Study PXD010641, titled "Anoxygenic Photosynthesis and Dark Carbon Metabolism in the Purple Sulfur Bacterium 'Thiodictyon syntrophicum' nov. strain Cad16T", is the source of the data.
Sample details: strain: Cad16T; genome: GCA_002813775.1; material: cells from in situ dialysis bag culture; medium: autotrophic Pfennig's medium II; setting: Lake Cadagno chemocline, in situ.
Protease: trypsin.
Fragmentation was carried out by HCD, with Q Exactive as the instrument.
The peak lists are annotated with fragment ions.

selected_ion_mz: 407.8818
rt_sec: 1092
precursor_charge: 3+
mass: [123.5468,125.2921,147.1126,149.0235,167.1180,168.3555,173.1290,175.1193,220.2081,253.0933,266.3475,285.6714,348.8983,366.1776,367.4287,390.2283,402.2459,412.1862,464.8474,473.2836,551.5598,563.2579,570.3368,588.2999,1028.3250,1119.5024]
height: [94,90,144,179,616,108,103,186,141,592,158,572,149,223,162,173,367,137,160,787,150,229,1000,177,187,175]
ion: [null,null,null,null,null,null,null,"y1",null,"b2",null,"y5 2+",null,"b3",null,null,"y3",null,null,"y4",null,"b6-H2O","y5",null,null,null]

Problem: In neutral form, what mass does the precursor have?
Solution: 1220.624 Da, i.e. (m/z − 1.00728) × 3.

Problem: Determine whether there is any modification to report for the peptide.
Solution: Nope.

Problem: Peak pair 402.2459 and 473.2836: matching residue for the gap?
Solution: They sit 71.0377 apart, and that matches alanine (A) (residue mass 71.0371).

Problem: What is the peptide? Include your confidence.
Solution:
* DHLGGTAPAQVR: confident

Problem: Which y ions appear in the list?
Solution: y1, y3, y4 and y5.

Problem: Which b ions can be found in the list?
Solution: b2 and b3.

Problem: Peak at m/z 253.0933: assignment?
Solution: Identity of m/z 253.0933: b2 - the first 2 residues (DH), charge 1+.